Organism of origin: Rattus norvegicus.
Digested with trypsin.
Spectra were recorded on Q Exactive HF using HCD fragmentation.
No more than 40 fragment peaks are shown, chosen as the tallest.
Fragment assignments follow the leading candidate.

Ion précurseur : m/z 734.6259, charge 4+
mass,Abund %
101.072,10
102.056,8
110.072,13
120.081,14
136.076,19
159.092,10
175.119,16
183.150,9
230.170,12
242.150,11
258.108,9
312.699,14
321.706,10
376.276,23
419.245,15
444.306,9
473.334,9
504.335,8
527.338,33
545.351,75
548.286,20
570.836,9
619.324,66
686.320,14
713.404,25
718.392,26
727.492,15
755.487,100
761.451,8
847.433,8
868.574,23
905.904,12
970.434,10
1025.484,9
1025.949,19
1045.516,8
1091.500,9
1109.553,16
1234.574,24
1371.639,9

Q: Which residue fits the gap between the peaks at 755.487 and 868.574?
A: A difference of 113.087 is observed; it matches leucine or isoleucine (L/I), residue mass 113.084.

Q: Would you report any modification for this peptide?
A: Yes; a TMT 6/10/11-plex tag on the N-terminus.

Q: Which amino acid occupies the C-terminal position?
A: It is arginine (R).

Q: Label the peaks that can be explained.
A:
- 101.072: imm Q
- 102.056: imm E
- 110.072: imm H
- 120.081: imm F
- 136.076: imm Y
- 175.119: y1
- 230.170: tag ion
- 242.150: int(IQ)
- 258.108: int(QE)
- 419.245: y3
- 444.306: b2
- 527.338: b3-18
- 545.351: b3
- 548.286: y4
- 619.324: y5
- 686.320: y12^2
- 718.392: y6
- 727.492: a5
- 755.487: b5
- 847.433: y7
- 868.574: b6
- 905.904: y15^2
- 970.434: y16^2
- 1025.949: y17-17^2
- 1109.553: b17^2
- 1234.574: y11
- 1371.639: y12

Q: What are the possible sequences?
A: (+229.16)-TLTPIIQEYFEHGDTNEVAEMLR
Certainty: 99%
Alternatives: none found

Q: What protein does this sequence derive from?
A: Programmed cell death protein 4 (Pdcd4, Q9JID1), residues 167 to 189.

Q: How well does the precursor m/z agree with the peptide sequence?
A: The mass error is +3.7 ppm, as the calculated m/z is 734.6232.

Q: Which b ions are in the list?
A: b2, b3, b5, b6 and b17.

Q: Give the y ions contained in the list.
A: y1, y3, y4, y5, y6, y7, y11, y12, y15 and y16.